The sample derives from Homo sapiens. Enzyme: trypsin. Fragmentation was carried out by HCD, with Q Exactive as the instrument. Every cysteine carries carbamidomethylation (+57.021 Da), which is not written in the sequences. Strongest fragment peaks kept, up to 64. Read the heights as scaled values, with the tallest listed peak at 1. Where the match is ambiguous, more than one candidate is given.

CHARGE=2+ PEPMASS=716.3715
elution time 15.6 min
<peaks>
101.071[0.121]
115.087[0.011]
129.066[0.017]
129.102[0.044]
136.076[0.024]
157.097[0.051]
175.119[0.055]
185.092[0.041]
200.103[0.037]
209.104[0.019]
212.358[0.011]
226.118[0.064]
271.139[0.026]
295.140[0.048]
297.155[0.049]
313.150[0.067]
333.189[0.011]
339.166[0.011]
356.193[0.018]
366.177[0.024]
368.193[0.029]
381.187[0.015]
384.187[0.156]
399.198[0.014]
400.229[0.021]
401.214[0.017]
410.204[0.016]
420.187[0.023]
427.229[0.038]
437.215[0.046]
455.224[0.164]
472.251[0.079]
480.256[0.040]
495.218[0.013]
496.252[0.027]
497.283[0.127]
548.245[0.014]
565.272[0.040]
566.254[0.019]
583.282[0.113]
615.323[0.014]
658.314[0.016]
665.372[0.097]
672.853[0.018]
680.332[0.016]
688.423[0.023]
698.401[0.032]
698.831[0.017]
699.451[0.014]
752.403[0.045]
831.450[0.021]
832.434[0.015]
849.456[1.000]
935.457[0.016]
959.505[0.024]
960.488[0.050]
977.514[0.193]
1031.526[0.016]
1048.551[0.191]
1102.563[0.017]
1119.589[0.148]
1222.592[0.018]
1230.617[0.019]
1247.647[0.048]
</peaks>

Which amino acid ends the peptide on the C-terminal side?
Arginine, symbol R.

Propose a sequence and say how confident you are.
SPQAAQPSPAPPGAR
Probability: 0.99

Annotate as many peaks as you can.
101.071 (imm. Q); 129.066 (int(GA)); 157.097 (a2); 175.119 (y1); 185.092 (b2); 200.103 (int(QA)); 226.118 (int(PQ)); 271.139 (int(QAA)); 295.140 (b3-H2O); 297.155 (int(PQA)); 313.150 (b3); 333.189 (y7++); 356.193 (a4); 366.177 (b4-H2O); 368.193 (y8-NH3++); 384.187 (b4); 399.198 (int(QAAQ)); 400.229 (y4); 410.204 (int(QPSP)); 427.229 (a5); 437.215 (b5-H2O); 455.224 (b5); 480.256 (y5-NH3); 496.252 (int(PQAAQ)); 497.283 (y5); 565.272 (b6-H2O); 566.254 (b6-NH3); 583.282 (b6); 615.323 (y13-H2O++); 665.372 (y7); 672.853 (y14++); 680.332 (b7); 752.403 (y8); 831.450 (y9-H2O); 832.434 (y9-NH3); 849.456 (y9); 935.457 (b10); 959.505 (y10-H2O); 960.488 (y10-NH3); 977.514 (y10); 1031.526 (y11-NH3); 1048.551 (y11); 1102.563 (y12-NH3); 1119.589 (y12); 1230.617 (y13-NH3); 1247.647 (y13)